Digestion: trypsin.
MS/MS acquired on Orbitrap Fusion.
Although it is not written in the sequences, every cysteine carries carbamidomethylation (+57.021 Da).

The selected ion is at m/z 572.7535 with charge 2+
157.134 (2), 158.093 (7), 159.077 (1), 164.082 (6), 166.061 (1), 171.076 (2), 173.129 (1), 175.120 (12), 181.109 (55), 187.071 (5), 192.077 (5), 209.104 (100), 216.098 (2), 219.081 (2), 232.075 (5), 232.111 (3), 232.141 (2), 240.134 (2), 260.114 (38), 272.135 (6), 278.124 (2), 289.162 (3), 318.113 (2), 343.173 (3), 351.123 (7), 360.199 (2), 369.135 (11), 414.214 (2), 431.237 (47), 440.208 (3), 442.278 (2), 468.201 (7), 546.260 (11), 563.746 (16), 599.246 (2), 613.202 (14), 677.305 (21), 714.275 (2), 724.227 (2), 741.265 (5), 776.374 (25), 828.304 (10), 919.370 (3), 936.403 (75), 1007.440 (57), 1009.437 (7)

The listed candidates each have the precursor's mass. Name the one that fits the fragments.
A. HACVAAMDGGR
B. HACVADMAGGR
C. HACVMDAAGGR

Answer: C

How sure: very strong
Peak assignments: 158.09 = y1-NH3, 159.08 = DA-CO internal, 175.12 = y1, 181.11 = a2, 187.07 = DA internal, 209.10 = b2, 232.08 = AC internal, 232.14 = y2, 272.14 = y3-NH3, 289.16 = y3, 318.11 = MDA internal, 343.17 = y4-NH3, 351.12 = b3-H2O, 360.20 = y4, 369.14 = b3, 414.21 = y5-NH3, 431.24 = y5, 440.21 = a4, 468.20 = b4, 546.26 = y6, 563.75 = precursor-H2O++, 599.25 = b5, 677.31 = y7, 714.28 = b6, 776.37 = y8, 919.37 = y9-NH3, 936.40 = y9, 1007.44 = y10